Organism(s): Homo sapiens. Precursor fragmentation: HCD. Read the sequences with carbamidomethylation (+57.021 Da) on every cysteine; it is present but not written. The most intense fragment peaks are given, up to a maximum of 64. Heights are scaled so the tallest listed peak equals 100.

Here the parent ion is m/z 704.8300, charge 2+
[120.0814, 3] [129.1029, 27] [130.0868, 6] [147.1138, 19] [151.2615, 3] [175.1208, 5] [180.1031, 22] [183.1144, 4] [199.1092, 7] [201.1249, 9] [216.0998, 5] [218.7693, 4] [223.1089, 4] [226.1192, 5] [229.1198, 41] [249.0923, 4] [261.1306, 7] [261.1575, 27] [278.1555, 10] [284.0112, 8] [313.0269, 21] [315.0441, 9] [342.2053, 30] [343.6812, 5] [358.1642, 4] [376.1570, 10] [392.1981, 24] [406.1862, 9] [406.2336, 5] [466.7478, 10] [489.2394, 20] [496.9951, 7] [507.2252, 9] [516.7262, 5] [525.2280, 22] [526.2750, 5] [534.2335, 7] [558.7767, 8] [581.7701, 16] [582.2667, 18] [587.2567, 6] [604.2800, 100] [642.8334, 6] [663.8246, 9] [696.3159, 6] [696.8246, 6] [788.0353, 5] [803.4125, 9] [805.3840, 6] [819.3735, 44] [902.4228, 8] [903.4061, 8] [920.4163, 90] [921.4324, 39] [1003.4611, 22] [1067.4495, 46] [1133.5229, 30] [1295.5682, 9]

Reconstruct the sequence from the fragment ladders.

Given a precursor m/z of 704.8300 and a charge of 2+, the neutral mass equals 1407.645 Da.

y series | from C-terminus | start H2O + H+ (19.018):
y1 147.1138: +128.0960 = K
y2 261.1575: +114.0437 = N
y3 392.1981: +131.0406 = M
y4 507.2252: +115.0271 = D
y5 604.2800: +97.0548 = P
y7 819.3735: +215.0935 = a gap that may be N + T, or Q + S (this step gives no order)
y8 920.4163: +101.0428 = T
y9 1067.4495: +147.0332 = M(+15.99)
y11 1295.5682: +228.1187 = a gap that may be D + L/I, or E + V (this step gives no order)
Subtract the last y ion from the whole peptide (MH+): 113.08 = L/I

b-ion ladder, read starting at the N-terminus, from a single proton (1.007):
b2 229.1198: +228.1125 = a gap that may be D + L/I, or E + V, or M + P (this step gives no order)
b3 342.2053: +113.0855 = L/I
b4 489.2394: +147.0341 = M(+15.99)
b? 805.3840: +316.1446 = a gap that may be C(+57.02) + R (this step gives no order)
b? 902.4228: +97.0388 = P

From b 229.1198, y 1295.5682 and the neutral mass: 115.03 = D

These steps get as far as LDLM(+15.99)T[gap 215.0935]PDMNK, leaving the gaps open. Each L may be isoleucine.

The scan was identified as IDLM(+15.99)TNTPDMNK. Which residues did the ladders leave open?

- NT: calculated 215.091, observed 215.0935
The peptide's calculated mass is 1407.637 Da.

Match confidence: near certain, 99%
Assignments: 129.1029 is y1-H2O | 130.0868 is y1-NH3 | 147.1138 is y1 | 199.1092 is int. TP | 201.1249 is a2 | 216.0998 is int. TN | 229.1198 is b2 | 249.0923 is int. M(+15.99)T | 261.1306 is int. LM(+15.99) | 261.1575 is y2 | 342.2053 is b3 | 376.1570 is int. DLM(+15.99) | 392.1981 is y3 | 489.2394 is b4 | 507.2252 is y4 | 525.2280 is y9-H2O²⁺ | 534.2335 is y9²⁺ | 581.7701 is y10-H2O²⁺ | 582.2667 is y10-NH3²⁺ | 587.2567 is y5-NH3 | 604.2800 is y5 | 696.3159 is p-NH3²⁺ | 805.3840 is b7 | 819.3735 is y7 | 902.4228 is b8 | 920.4163 is y8 | 1003.4611 is y9-CH4SO | 1067.4495 is y9 | 1295.5682 is y11